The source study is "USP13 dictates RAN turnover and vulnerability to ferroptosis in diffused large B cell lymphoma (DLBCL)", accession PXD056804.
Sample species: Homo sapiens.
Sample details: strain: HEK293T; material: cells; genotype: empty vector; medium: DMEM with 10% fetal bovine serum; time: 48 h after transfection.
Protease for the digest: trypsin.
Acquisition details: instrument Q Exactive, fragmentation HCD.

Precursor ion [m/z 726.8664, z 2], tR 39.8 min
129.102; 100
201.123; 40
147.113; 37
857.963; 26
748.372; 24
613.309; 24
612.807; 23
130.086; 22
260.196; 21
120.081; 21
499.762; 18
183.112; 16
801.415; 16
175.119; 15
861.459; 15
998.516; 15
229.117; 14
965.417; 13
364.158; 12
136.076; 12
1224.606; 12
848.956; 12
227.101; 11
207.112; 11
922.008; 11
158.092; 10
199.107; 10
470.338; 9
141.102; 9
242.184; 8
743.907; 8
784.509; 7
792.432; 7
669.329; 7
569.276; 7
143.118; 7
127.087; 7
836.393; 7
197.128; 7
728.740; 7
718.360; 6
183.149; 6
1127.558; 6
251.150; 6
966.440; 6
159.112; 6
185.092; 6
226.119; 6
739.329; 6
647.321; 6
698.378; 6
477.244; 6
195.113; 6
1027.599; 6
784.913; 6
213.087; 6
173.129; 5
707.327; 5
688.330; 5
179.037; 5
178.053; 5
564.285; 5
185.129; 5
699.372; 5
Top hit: EVPEHITEEELK (0.99)
Mods: none
Calculated monoisotopic mass: 1451.7144 Da
Error: +2.7 ppm
Share of listed intensity explained: 53%
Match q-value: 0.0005
Source protein: tRNA methyltransferase 10 homolog C (TRMT10C, Q7L0Y3)
Protein's organism: Homo sapiens
Precursor neutral mass: 1451.718 Da
Order not fixed by the main ion series: E1-V2
Fragment ions:
ion	m/z
y1-H2O	129.102
y1-NH3	130.086
y1	147.113
a2	201.123
b2	229.117
y2-H2O	242.184
y2	260.196
internal PEH	364.158
internal PEHI	477.244
y8++	499.762
y9++	564.285
y10++	612.807
y10++ isotope	613.309
y5	647.321
internal PEHITE	707.327
parent-NH3++	718.360
y6	748.372
y7	861.459
y8	998.516
y9	1127.558
y10	1224.606